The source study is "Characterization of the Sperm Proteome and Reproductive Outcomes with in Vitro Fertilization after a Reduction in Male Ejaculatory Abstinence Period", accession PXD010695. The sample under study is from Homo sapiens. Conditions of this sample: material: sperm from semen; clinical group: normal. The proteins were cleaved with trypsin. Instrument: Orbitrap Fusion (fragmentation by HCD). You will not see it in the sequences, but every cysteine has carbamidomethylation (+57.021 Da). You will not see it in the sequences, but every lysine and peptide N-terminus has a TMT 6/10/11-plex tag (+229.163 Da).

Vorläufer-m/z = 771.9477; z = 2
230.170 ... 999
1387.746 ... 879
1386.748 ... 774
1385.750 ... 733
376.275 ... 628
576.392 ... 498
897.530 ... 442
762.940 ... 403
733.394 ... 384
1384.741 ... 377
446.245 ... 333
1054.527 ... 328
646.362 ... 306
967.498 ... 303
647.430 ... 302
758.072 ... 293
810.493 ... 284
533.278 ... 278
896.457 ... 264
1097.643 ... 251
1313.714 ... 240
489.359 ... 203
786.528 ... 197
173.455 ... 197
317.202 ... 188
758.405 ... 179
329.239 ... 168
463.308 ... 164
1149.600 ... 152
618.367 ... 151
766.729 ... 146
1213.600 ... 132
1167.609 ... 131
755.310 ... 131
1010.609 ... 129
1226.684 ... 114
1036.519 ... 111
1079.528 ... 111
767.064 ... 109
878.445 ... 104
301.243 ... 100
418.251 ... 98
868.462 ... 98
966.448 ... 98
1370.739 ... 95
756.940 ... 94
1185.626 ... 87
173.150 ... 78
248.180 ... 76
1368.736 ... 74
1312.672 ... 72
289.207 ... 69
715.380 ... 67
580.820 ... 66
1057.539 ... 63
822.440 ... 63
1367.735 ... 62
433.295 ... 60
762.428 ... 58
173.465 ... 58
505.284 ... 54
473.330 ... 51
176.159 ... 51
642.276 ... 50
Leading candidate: SQ[Deamidated]SLSYASLK (confidence 90%)
Modifications: deamidation on Q2 | Precursor error: +6.6 ppm | Matched intensity: 55% | Bonds covered: 9 of 9 | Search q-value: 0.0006 | Species: Homo sapiens
Marked peaks: 230.170 tag ion, 289.207 a1, 317.202 b1, 376.275 y1, 418.251 a2, 446.245 b2, 489.359 y2, 505.284 a3, 533.278 b3, 576.392 y3, 618.367 a4, 646.362 b4, 647.430 y4, 715.380 b5-H2O, 733.394 b5, 762.940 p-H2O^2, 810.493 y5, 868.462 a6, 878.445 b6-H2O, 896.457 b6, 897.530 y6, 967.498 b7, 1010.609 y7, 1036.519 b8-H2O, 1054.527 b8, 1097.643 y8, 1149.600 b9-H2O, 1167.609 b9, 1226.684 y9